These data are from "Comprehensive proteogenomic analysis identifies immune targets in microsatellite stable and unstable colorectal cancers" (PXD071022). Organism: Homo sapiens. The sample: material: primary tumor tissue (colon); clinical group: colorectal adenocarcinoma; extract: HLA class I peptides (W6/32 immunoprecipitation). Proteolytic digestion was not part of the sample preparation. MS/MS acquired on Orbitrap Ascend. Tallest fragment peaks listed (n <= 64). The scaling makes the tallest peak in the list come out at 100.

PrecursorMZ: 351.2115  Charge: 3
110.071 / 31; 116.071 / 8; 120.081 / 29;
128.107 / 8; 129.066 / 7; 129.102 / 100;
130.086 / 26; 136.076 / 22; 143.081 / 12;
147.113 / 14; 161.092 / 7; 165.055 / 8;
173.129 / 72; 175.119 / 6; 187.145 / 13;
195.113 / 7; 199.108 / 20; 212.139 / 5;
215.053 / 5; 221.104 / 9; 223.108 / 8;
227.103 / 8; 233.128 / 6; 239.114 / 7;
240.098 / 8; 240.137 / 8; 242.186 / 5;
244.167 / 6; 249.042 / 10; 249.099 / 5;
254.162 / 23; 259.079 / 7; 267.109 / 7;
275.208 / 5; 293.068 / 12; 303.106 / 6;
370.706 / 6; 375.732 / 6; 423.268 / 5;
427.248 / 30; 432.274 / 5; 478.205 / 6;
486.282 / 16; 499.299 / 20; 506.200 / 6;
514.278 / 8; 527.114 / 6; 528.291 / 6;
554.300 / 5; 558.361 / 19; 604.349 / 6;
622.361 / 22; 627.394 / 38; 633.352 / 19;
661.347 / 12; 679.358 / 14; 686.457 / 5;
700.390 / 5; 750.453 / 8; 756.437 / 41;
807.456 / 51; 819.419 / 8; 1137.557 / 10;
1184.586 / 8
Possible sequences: {"STLKSIM[Oxidation]KK": 0.90}
PTMs: oxidation on M7; Formula: C45H86N12O14S; Theoretical neutral mass: 1050.6107 Da; Precursor error: +1.9 ppm; Backbone bonds with an ion: 5 of 8; From protein: KN motif and ankyrin repeat domain-containing protein 1 (KANK1, Q14678); Protein's organism: Homo sapiens; Stretches of unproven order: S1-T2, S5-M7
Ions assigned:
m/z 129.102: y1-H2O
m/z 130.086: y1-NH3
m/z 147.113: y1
m/z 161.092: a2
m/z 275.208: y2
m/z 375.732: y6++
m/z 423.268: y7-H2O++
m/z 432.274: y7++
m/z 558.361: y5-CH4SO
m/z 604.349: y5-H2O
m/z 622.361: y5
m/z 686.457: y6-CH4SO
m/z 750.453: y6